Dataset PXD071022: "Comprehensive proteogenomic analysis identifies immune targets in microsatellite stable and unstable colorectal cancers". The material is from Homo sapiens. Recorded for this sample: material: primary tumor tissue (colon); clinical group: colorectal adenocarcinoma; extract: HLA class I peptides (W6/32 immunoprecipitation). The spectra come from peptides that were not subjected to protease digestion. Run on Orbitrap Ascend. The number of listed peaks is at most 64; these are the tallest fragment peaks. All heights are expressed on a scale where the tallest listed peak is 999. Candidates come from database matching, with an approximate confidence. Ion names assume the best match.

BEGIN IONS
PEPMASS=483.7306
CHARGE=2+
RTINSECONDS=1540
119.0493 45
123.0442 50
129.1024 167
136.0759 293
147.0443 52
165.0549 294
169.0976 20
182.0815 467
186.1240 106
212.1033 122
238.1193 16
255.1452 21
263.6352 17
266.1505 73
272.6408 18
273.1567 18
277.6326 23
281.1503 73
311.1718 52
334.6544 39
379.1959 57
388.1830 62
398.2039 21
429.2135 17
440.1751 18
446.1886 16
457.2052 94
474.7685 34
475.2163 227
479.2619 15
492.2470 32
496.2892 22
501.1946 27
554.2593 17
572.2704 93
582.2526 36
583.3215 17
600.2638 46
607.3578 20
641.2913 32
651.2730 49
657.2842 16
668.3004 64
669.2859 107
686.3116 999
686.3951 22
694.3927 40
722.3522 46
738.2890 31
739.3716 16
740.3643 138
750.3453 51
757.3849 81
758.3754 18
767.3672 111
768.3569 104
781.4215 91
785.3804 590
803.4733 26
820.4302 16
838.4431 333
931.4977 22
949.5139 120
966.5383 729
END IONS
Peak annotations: 182.08 -> y1 +Y; 281.15 -> y2 +V; 492.25 -> y4 +PN; 186.12 -> b2 +GK; 273.16 -> b3 +S; 388.18 -> b4 +D; 475.22 -> b5 +S; 572.27 -> b6 +P; 686.31 -> b7 +N; 785.38 -> b8 +V; 169.10 -> b2-NH3; 255.15 -> b3-H2O; 457.21 -> b5-H2O; 554.26 -> b6-H2O; 277.63 -> b6-H2O^2+; 668.30 -> b7-H2O; 669.29 -> b7-NH3; 334.65 -> b7-H2O^2+; 767.37 -> b8-H2O; 768.36 -> b8-NH3; 757.38 -> a8; 212.10 -> int PN; 311.17 -> int PNV; 398.20 -> int SPNV; 136.08 -> imm(Y)
Possible identities:
- GKSDSPNVY (prob. 99%)
Modified residues: none
Formula: C41H63N11O16
Theoretical neutral mass: 965.4454 Da
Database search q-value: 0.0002
Neutral mass: 965.447 Da
Residues whose order the peaks leave open: G1-K2
Probably mixed in: KGSSAVRVY (2+), giving 607.36 -> y5; 686.40 -> b7; 694.39 -> y6; 781.42 -> y7; 838.44 -> y8